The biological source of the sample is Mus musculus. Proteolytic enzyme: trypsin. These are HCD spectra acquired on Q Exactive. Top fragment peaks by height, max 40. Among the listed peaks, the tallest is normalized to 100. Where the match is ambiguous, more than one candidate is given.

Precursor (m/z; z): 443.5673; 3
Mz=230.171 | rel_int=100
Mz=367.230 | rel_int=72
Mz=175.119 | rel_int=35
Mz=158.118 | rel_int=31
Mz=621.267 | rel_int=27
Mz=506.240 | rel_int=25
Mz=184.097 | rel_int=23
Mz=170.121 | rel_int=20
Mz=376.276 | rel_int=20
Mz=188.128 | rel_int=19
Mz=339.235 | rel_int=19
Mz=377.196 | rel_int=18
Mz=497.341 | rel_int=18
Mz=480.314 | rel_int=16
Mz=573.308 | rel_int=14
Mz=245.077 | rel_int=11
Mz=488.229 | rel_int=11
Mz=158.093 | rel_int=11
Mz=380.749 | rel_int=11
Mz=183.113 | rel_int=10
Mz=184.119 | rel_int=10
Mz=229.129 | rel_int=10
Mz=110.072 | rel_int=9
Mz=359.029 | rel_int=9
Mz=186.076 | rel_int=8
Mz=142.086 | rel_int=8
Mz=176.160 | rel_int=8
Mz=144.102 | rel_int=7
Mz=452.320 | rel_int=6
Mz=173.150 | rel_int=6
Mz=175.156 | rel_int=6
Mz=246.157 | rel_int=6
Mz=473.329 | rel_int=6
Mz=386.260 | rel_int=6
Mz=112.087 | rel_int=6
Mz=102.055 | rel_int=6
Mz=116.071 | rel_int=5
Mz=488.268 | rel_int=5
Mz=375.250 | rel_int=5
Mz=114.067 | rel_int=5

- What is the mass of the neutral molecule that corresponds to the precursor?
  With 1.00728 as the proton mass, (m/z − 1.00728) × 3 = 1327.680 Da.

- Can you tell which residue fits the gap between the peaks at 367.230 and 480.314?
  The interval measures 113.084 and matches leucine or isoleucine (L/I), residue mass 113.084.

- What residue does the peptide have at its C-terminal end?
  Arginine, symbol R.

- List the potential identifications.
    (+229.16)-HLK(+100.02)DEMAR (probable, 90%)

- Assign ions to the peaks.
  imm E = 102.055, imm H = 110.072, imm R-NH3 = 112.087, y1-NH3 = 158.093, y1 = 175.119, b1++ = 184.119, y2-NH3 = 229.129, cleaved tag = 230.171, int DE = 245.077, y2 = 246.157, a1 = 339.235, b1 = 367.230, y3 = 377.196, a2 = 452.320, b2 = 480.314, y4-H2O = 488.229, y4 = 506.240, y5 = 621.267

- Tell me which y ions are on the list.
  y1, y2, y3, y4 and y5.

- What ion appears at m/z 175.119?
  m/z 175.119: y1, the last residue (R), charge 1+.

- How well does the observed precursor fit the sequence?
  The m/z should be 443.5659 in theory, so the error is +3.3 ppm.